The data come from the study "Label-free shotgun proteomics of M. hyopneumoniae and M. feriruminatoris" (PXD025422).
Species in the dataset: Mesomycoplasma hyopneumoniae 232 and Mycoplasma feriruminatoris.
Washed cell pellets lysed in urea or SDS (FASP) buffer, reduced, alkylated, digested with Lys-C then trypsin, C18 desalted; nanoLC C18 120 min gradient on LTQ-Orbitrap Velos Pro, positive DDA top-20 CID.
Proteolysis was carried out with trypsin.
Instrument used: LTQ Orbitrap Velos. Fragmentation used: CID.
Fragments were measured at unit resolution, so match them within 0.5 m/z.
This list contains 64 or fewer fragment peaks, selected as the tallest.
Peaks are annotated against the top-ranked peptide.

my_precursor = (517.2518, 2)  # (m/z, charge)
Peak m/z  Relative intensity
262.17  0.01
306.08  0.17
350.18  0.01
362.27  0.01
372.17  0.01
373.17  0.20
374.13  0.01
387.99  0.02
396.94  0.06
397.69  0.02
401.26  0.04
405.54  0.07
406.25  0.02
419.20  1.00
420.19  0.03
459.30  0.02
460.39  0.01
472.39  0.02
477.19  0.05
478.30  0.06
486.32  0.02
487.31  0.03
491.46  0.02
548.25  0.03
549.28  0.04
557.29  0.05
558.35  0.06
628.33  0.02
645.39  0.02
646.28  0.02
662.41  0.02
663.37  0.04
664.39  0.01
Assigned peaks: [(477.19, "y4"), (548.25, "y5"), (662.41, "y6"), (557.29, "b5")]
Interpretation: (pyro)-QLFNADNTK
Assignment confidence: 0.90
Alternative assignments: nothing close
Mods: cyclisation to pyroglutamate on the N-terminus
Molecular formula: C45H68N12O16
Monoisotopic mass: 1032.4876 Da
Bonds covered: 3 of 8
Organism: Mesomycoplasma hyopneumoniae